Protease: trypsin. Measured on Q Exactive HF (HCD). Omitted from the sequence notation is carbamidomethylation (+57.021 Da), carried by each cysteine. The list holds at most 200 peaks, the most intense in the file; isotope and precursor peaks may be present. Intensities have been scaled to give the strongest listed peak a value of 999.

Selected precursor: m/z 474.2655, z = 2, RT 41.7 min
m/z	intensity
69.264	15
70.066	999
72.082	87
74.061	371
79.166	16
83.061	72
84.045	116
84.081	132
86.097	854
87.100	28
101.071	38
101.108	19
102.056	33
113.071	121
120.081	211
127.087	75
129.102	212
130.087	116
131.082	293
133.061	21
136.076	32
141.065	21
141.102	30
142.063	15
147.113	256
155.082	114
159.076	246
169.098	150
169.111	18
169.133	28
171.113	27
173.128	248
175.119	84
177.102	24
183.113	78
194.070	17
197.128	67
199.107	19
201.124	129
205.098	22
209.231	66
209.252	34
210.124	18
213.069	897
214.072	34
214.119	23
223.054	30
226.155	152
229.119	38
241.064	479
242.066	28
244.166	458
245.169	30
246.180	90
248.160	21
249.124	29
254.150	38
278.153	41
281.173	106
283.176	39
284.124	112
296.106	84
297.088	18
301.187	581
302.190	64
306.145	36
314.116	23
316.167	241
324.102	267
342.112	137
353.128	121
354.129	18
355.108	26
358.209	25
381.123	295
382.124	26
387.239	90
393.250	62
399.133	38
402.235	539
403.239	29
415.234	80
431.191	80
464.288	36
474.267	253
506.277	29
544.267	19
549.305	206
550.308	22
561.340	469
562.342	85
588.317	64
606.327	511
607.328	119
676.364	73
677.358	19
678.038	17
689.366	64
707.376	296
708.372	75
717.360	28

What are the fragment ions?
y1 at 147.113 | y2 at 246.180 | y3 at 393.250 | y4 at 464.288 | y5 at 561.340 | y5²⁺ at 281.173 | y6 at 676.364 | b2 at 159.076 | y1-H2O at 129.102 | y1-NH3 at 130.087 | b2-H2O at 141.065 | b3-H2O at 254.150 | a2 at 131.082 | a3 at 244.166 | precursor²⁺ at 474.267 | int. DPA at 284.124 | int. PAF at 316.167 | int. PAFV at 415.234 | int. DPAF at 431.191 | imm P at 70.066 | imm V at 72.082 | imm K-NH3 at 84.081 | imm L/I at 86.097 | imm K at 101.108 | imm F at 120.081 | imm L/I+i at 87.100 | a3+i at 245.169 | y5+i at 562.342

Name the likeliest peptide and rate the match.
#1 ASLDPAFVK: high